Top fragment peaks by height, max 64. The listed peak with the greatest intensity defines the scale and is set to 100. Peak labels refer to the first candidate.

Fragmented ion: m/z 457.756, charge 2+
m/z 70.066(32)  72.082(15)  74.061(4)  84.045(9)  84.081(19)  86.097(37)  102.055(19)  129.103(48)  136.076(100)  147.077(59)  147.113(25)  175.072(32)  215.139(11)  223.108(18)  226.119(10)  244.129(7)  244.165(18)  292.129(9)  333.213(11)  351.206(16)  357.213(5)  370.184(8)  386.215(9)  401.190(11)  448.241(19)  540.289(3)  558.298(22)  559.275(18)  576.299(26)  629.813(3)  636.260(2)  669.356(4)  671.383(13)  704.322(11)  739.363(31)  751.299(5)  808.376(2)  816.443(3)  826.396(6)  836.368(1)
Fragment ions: {"y4": 386.215, "y6": 558.298, "y7": 671.383, "b2": 244.129, "b3": 357.213, "y6-H2O": 540.289, "b2-H2O": 226.119, "immonium P": 70.066, "immonium T": 74.061, "immonium K-NH3": 84.081, "immonium L/I": 86.097}
Potential peptides:
#1 DKLATPGGR: high
Modified residues: none
Molecular formula: C38H67N13O13
Matched intensity: 23%
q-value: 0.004
From protein: Anillin (Anln, Q8K298)
Residues: 355-363
Neutral mass: 913.497 Da

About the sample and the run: The sample was prepared from Mus musculus. The sample: material: nuclear extract; extract: GFP-trap immunoprecipitate. The digest was prepared with trypsin. Recorded with HCD fragmentation (instrument: Q Exactive HF-X).